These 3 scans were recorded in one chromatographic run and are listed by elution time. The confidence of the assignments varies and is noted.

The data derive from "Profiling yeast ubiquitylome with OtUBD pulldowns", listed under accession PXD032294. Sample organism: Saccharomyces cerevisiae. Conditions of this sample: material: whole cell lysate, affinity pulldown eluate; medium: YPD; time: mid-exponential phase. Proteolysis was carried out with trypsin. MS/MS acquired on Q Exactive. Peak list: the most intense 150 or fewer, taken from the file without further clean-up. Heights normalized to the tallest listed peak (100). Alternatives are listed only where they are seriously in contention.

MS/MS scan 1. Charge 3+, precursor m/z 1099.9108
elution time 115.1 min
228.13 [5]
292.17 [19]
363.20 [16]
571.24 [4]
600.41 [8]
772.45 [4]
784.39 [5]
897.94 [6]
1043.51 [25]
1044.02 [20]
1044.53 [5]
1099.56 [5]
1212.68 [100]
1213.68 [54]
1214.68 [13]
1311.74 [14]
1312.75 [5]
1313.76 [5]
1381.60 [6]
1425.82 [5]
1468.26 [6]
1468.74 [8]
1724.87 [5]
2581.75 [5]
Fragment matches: none
Leading candidate: no confident match

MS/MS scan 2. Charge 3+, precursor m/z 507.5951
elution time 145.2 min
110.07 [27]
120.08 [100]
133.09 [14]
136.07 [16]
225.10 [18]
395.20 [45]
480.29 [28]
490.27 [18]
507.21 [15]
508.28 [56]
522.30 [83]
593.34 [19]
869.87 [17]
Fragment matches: y4 at 490.27 | b6^2 at 395.20 | imm F at 120.08 | imm Y at 136.07
Leading candidate: NRLNQYQGGFAPR (speculative)

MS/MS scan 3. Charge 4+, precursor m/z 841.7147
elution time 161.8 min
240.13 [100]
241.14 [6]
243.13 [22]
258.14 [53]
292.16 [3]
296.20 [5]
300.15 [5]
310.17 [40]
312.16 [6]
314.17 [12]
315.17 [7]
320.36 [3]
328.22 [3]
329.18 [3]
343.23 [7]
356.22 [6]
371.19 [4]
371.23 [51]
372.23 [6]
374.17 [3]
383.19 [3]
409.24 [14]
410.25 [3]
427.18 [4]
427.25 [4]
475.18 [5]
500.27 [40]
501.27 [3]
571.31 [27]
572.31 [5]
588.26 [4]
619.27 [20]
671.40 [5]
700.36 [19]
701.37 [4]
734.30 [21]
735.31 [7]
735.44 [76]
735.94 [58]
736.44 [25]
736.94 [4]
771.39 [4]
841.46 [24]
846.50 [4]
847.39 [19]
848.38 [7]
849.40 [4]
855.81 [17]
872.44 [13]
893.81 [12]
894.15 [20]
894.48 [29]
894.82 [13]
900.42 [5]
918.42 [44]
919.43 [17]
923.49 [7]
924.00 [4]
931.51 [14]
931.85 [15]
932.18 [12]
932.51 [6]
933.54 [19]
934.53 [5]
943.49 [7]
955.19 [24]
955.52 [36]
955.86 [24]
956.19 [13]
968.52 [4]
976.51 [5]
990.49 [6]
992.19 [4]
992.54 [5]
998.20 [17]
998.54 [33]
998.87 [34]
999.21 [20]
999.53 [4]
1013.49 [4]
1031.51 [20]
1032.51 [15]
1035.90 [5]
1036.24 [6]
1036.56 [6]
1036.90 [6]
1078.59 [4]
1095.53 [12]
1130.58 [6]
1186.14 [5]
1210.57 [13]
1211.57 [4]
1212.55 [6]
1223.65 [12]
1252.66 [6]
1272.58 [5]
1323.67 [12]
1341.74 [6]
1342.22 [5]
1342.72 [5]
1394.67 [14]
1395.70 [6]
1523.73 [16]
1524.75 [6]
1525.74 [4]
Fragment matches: none
Leading candidate: unassigned